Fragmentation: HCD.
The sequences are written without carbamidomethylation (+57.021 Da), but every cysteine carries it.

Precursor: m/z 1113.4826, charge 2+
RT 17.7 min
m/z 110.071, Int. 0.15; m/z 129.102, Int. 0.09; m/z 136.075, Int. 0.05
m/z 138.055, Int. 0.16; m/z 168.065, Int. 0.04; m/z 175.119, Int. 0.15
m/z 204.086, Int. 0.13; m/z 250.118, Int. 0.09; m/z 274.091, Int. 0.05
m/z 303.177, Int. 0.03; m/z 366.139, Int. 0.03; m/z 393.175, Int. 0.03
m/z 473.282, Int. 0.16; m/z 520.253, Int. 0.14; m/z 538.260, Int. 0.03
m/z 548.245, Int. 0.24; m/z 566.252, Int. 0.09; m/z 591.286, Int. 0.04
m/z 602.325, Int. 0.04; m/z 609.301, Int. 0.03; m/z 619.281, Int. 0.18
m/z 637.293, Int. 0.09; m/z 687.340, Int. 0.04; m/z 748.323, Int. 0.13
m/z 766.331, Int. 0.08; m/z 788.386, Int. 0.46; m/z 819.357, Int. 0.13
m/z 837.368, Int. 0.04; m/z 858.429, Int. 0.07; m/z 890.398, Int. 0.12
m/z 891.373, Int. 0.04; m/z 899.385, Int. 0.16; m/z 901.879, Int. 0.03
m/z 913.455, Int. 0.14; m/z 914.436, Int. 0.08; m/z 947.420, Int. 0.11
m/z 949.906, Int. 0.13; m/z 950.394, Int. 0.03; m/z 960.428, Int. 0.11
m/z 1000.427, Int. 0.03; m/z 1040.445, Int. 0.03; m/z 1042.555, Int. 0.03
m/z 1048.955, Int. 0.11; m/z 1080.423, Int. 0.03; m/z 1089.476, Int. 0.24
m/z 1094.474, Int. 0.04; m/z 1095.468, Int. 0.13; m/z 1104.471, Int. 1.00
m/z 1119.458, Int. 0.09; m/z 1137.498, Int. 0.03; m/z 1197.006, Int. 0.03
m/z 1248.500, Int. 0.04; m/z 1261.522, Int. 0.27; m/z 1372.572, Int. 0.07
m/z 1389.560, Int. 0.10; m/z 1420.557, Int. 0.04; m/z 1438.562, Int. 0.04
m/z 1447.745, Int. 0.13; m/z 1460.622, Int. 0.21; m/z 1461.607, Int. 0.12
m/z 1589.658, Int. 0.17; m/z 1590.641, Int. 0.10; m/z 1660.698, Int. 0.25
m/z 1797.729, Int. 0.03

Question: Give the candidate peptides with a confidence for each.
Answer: EPTTHAEAQGDEGDGEEGLQR
Estimated probability: 99%

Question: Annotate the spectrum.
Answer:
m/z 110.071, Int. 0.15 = imm(H); m/z 129.102, Int. 0.09 = unknown; m/z 136.075, Int. 0.05 = unknown
m/z 138.055, Int. 0.16 = unknown; m/z 168.065, Int. 0.04 = unknown; m/z 175.119, Int. 0.15 = y1+
m/z 204.086, Int. 0.13 = unknown; m/z 250.118, Int. 0.09 = unknown; m/z 274.091, Int. 0.05 = unknown
m/z 303.177, Int. 0.03 = y2+; m/z 366.139, Int. 0.03 = unknown; m/z 393.175, Int. 0.03 = unknown
m/z 473.282, Int. 0.16 = y4+; m/z 520.253, Int. 0.14 = unknown; m/z 538.260, Int. 0.03 = a5+
m/z 548.245, Int. 0.24 = b5-H2O+; m/z 566.252, Int. 0.09 = b5+; m/z 591.286, Int. 0.04 = unknown
m/z 602.325, Int. 0.04 = y5+; m/z 609.301, Int. 0.03 = unknown; m/z 619.281, Int. 0.18 = b6-H2O+
m/z 637.293, Int. 0.09 = b6+; m/z 687.340, Int. 0.04 = unknown; m/z 748.323, Int. 0.13 = b7-H2O+
m/z 766.331, Int. 0.08 = b7+; m/z 788.386, Int. 0.46 = y7+; m/z 819.357, Int. 0.13 = b8-H2O+
m/z 837.368, Int. 0.04 = b8+; m/z 858.429, Int. 0.07 = unknown; m/z 890.398, Int. 0.12 = unknown
m/z 891.373, Int. 0.04 = unknown; m/z 899.385, Int. 0.16 = y17++; m/z 901.879, Int. 0.03 = unknown
m/z 913.455, Int. 0.14 = unknown; m/z 914.436, Int. 0.08 = unknown; m/z 947.420, Int. 0.11 = b9-H2O+
m/z 949.906, Int. 0.13 = y18++; m/z 950.394, Int. 0.03 = unknown; m/z 960.428, Int. 0.11 = y9+
m/z 1000.427, Int. 0.03 = y19++; m/z 1040.445, Int. 0.03 = y20-NH3++; m/z 1042.555, Int. 0.03 = unknown
m/z 1048.955, Int. 0.11 = y20++; m/z 1080.423, Int. 0.03 = unknown; m/z 1089.476, Int. 0.24 = y10+
m/z 1094.474, Int. 0.04 = unknown; m/z 1095.468, Int. 0.13 = unknown; m/z 1104.471, Int. 1.00 = precursor-H2O++
m/z 1119.458, Int. 0.09 = b11-H2O+; m/z 1137.498, Int. 0.03 = unknown; m/z 1197.006, Int. 0.03 = unknown
m/z 1248.500, Int. 0.04 = b12-H2O+; m/z 1261.522, Int. 0.27 = y12+; m/z 1372.572, Int. 0.07 = y13-NH3+
m/z 1389.560, Int. 0.10 = unknown; m/z 1420.557, Int. 0.04 = b14-H2O+; m/z 1438.562, Int. 0.04 = b14+
m/z 1447.745, Int. 0.13 = unknown; m/z 1460.622, Int. 0.21 = y14+; m/z 1461.607, Int. 0.12 = unknown
m/z 1589.658, Int. 0.17 = y15+; m/z 1590.641, Int. 0.10 = unknown; m/z 1660.698, Int. 0.25 = y16+
m/z 1797.729, Int. 0.03 = y17+

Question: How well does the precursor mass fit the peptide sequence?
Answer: Calculation gives m/z 1113.4807, hence an error of +1.7 ppm.

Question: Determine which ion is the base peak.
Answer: Identity of m/z 1104.471: precursor-H2O++ - the whole peptide after loss of water.

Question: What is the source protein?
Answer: Protein AHNAK2 (AHNAK2, Q8IVF2), residues 542 to 562.

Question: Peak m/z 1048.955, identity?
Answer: The peak at m/z 1048.955 is y20++: the last 20 residues (PTTHAEAQGDEGDGEEGLQR), charge 2+.